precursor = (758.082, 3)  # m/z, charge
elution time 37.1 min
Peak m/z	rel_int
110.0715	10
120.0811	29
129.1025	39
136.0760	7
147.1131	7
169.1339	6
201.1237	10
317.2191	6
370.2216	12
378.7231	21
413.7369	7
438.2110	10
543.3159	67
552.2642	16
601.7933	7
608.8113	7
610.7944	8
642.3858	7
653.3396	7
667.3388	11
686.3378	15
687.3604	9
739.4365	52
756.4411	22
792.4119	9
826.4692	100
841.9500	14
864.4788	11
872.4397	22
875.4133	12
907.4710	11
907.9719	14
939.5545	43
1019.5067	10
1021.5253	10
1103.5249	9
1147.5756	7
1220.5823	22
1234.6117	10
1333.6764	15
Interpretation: IKDDTGEIFSNLISPVPEGIK
P(correct): 0.90
Also possible: none
Modifications: none
Molecular formula: C102H166N24O34
Share of listed intensity explained: 68%
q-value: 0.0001
Protein: Uncharacterized protein (MMP1300, Q6LXP9)
Location: 118-138
Observed mass: 2271.224 Da
Order not shown by the fragments: I1-I8, S10-N11, P17-E18, G19-I20
Labelled peaks:
- y8, 826.47
- y5, 543.32
- y7, 739.44
- y9, 939.55
- y1-18, 129.10
- immonium F, 120.08
- b11, 1220.58
- b8, 872.44
- b12, 1333.68
- y16-17(2+), 841.95
- y7(2+), 370.22
- b12(2+), 667.34
- IS internal, 201.12
- b9, 1019.51
- b11(2+), 610.79
- y8(2+), 413.74
- y6, 642.39
- b11-18(2+), 601.79
- y1, 147.11
- y3, 317.22

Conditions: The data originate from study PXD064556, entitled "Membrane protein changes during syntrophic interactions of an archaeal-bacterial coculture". Species in the dataset: Nitratidesulfovibrio vulgaris str. Hildenborough and Methanococcus maripaludis S2. Recorded for this sample: treatment: monoculture; material: whole cells; medium: CCMA medium, anaerobic, 37 °C; time: stationary phase. Cleaved with trypsin. How were the spectra acquired? On Orbitrap Exploris 480, using HCD.